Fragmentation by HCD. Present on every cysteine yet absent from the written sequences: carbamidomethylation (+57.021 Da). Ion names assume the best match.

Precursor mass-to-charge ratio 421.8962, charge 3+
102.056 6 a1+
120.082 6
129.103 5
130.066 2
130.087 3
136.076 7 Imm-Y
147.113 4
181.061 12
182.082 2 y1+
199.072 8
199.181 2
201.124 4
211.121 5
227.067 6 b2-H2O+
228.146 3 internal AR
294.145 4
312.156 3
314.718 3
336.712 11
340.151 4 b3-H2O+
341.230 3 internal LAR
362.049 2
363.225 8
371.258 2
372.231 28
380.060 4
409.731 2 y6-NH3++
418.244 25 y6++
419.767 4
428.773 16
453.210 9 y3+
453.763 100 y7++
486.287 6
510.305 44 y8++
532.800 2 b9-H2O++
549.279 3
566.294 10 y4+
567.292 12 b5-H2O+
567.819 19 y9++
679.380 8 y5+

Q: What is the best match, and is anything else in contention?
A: EDLARLLRDY - very strong, 99%

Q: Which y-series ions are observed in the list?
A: y1, y3, y4, y5, y6, y7, y8 and y9.

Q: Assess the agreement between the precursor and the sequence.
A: With a calculated m/z of 421.8946, the error comes to +3.8 ppm.

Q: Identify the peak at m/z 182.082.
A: m/z 182.082 represents y1+, namely the last residue (Y), charge 1+.